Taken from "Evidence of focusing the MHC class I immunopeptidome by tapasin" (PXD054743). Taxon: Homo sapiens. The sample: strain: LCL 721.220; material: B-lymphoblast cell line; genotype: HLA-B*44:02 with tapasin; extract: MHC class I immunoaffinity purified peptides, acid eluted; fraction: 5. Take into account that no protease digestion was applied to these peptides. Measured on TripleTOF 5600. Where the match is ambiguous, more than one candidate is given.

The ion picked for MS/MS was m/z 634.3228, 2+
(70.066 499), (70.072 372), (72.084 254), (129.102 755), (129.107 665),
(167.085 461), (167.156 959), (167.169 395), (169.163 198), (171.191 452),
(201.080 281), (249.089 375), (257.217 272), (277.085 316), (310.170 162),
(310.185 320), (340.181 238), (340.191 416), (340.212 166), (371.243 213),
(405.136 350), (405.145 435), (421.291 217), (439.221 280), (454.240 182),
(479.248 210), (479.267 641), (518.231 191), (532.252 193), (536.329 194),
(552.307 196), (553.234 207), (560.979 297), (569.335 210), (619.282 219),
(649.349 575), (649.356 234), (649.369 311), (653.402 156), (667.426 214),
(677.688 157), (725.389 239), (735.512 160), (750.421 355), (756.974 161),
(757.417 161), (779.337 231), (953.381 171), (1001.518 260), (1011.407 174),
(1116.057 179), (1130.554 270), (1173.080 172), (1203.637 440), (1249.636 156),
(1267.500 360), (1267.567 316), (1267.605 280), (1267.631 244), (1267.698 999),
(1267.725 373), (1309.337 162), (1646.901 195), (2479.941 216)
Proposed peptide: M(+15.99)EQLTPIEKY [high, 90%]
Modifications: oxidation on M1
Elemental formula: C56H90N12O19S
Monoisotopic mass: 1266.6166 Da
Precursor error: +11.4 ppm
Backbone bonds with an ion: 7 of 9
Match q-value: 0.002
Source protein: E1A-binding protein p400 (EP400, Q96L91)
Position in protein: 2156-2165
Species: Homo sapiens
Order taken from the database: M1-E2, K9-Y10
Matched peaks: y2 310.17; y3 439.22; y4 552.31; y5 649.36; b2 277.09; b3 405.15; b4 518.23; b5 619.28; a2 249.09; p 1267.63; imm P 70.07